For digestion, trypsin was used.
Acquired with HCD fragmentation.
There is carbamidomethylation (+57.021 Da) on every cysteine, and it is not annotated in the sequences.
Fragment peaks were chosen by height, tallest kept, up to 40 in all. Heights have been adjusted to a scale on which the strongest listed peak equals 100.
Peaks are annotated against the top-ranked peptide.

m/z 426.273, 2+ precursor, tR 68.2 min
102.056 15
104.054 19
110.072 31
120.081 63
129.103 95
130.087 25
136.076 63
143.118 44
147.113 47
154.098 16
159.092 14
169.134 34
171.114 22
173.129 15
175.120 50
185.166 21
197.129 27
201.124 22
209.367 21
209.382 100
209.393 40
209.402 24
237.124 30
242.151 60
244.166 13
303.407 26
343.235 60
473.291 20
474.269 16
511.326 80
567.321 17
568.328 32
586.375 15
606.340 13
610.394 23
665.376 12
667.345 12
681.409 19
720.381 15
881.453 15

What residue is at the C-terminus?
K = lysine.

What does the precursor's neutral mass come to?
Result 850.531 Da; calc: (m/z − 1.00728) × 2.

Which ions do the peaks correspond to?
y1 at 147.113; y3 at 343.235; y5 at 511.326; y6 at 610.394; b3 at 242.151; y1-H2O at 129.103; y1-NH3 at 130.087

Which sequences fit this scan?
AGIVPAPVK
Estimated confidence: 98%
Other possibilities: none in contention

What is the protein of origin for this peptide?
LD18126p (EG:171D11.2, Q8SWW9), residues 95 to 103; it is shared, with other genes numbering 1.

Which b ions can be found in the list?
b3.

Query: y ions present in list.
y1, y3, y5 and y6.